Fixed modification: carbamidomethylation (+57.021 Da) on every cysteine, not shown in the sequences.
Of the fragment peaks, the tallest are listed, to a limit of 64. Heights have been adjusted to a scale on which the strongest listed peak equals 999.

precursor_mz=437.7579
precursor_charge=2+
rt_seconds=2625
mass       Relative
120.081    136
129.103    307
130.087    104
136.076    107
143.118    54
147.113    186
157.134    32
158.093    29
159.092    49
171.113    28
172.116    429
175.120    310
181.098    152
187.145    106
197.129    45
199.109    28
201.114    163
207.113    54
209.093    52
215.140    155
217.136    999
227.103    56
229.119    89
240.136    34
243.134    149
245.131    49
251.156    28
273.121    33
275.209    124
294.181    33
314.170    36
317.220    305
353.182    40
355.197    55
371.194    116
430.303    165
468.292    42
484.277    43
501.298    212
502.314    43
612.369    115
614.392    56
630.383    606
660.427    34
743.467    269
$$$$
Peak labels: y(1) 147.113; y(3) 317.220; y(4) 430.303; y(6) 630.383; y(7) 743.467; b(2) 245.131; y(1)-H2O 129.103; y(1)-NH3 130.087; y(6)-H2O 612.369; a(2) 217.136; internal-IG-CO 143.118; internal-IG 171.113; internal-IE-CO 215.140; internal-IE 243.134; internal-IEA 314.170; internal-EAIG 371.194
Ranked matches:
1. MIEAIGLK, probability 99%
Mods: none
Share of listed intensity explained: 58%
Bond coverage: 5 of 7
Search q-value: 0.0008
Species: Brucella abortus
Order not fixed by the main ion series: E3-A4, G6-L7

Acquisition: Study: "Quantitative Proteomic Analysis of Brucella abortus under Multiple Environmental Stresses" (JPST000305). Sample: Brucella abortus. Sample conditions: strain: 104-M; material: cells. Digestion: trypsin. MS instrument: Q Exactive.